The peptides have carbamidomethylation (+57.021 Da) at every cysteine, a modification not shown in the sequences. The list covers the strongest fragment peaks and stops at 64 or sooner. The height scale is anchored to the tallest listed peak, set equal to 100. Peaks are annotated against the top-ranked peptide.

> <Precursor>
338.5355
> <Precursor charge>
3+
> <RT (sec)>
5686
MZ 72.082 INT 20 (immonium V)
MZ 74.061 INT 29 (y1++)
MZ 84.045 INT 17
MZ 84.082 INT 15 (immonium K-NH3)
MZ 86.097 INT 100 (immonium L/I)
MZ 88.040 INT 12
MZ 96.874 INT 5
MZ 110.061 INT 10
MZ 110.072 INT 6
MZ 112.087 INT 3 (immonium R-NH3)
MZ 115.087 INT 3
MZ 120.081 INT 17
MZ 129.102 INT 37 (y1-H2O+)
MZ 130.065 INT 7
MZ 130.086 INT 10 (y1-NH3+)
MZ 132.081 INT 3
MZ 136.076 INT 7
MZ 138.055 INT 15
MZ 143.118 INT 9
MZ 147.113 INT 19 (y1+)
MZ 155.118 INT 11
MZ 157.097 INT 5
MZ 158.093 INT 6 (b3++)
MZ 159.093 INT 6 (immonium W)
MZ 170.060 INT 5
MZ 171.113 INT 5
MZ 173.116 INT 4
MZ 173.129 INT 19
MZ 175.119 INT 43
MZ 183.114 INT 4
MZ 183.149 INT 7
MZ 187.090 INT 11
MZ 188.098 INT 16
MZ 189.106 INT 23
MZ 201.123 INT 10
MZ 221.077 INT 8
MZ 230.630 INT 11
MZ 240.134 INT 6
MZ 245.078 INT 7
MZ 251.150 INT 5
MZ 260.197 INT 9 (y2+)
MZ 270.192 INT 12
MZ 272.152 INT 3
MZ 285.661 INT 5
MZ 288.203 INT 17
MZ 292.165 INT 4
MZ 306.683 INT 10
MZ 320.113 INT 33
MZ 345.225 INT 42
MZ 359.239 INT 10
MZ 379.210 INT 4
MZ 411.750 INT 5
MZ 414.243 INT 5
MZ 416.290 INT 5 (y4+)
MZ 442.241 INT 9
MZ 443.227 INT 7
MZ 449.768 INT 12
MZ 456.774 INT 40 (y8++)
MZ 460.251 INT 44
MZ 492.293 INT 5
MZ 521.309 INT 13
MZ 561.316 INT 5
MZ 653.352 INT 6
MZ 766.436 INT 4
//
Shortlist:
1. TGRPWGVLK | 99%
Chemical formula: C47H76N14O11; Calculated monoisotopic mass: 1012.5818 Da; Error: +2.8 ppm; Matched intensity: 35%; Neutral mass: 1012.585 Da; Residues whose order the peaks leave open: G2-R3, P4-W5, G6-V7

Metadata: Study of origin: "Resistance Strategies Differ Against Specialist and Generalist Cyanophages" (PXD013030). Recorded for this sample: organism: Synechococcus; treatment: cyanophage infection. Digestion was done with trypsin. Spectra were recorded on Q Exactive using HCD fragmentation.